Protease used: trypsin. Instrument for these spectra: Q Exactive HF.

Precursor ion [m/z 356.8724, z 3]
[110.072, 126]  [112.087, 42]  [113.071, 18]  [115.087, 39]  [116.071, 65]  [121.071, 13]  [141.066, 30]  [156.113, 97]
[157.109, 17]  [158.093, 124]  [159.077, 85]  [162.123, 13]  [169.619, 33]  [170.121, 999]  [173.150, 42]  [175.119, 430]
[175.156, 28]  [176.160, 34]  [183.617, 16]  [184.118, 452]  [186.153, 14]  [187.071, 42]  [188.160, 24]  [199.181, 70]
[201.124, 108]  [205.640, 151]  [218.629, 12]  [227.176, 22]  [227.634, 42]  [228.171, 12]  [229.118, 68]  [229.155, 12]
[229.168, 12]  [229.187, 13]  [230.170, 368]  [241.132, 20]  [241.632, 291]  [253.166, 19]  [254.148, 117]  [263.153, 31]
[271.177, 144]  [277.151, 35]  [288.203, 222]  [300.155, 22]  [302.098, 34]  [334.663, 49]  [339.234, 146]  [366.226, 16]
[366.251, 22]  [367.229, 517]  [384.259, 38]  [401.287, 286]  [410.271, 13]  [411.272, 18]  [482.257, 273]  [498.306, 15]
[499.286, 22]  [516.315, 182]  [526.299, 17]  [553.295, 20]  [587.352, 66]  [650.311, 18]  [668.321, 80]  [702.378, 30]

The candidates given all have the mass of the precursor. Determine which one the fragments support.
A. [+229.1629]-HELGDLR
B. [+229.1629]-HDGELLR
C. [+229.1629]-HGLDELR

B, that is, [+229.1629]-HDGELLR.

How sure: 99%
Marked peaks: y(1) +R = 175.119, y(2) +L = 288.203, y(3) +L = 401.287, y(5) +GE = 587.352, y(6) +D = 702.378, b(1) +[+229.1629]-H = 367.229, b(1)++ = 184.118, b(2) +D = 482.257, b(2)++ = 241.632, b(4) +GE = 668.321, b(4)++ = 334.663, y(1)-H2O = 157.109, y(1)-NH3 = 158.093, y(2)-NH3 = 271.177, y(3)-NH3 = 384.259, b(4)-H2O = 650.311, a(1) = 339.234, internal GE-CO = 159.077, internal GE = 187.071, internal LL-CO = 199.181, internal LL = 227.176, internal GEL = 300.155, internal DGE = 302.098, imm(H) = 110.072, imm(R-NH3) = 112.087, tag ion = 230.170